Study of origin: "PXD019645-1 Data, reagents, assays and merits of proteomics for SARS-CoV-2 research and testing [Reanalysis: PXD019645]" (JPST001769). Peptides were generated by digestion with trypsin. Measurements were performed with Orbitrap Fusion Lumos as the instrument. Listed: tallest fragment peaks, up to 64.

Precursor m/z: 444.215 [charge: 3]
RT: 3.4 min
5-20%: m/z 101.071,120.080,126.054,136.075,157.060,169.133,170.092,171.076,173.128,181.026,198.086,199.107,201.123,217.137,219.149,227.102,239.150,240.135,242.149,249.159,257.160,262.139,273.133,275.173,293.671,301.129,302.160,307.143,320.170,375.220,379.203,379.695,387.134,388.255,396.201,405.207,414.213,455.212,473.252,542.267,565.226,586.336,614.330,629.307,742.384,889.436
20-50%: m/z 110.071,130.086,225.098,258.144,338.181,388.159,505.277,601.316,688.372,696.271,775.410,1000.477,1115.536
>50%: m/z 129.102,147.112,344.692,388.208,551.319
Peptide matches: {"QSPEC(cam)KPEIDK": "near certain"}
Backbone bonds with an ion: 6 of 10; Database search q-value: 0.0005; Residues the ladder does not order: Q1-S2, P3-E4, C5-K6, P7-E8
Fragment ions: 147.112 = y1; 262.139 = y2; 375.220 = y3; 601.316 = y5; 889.436 = y7; 1115.536 = y9; 129.102 = y1-H2O; 130.086 = y1-NH3; 1000.477 = y8-H2O; 198.086 = b2-H2O; 101.071 = a1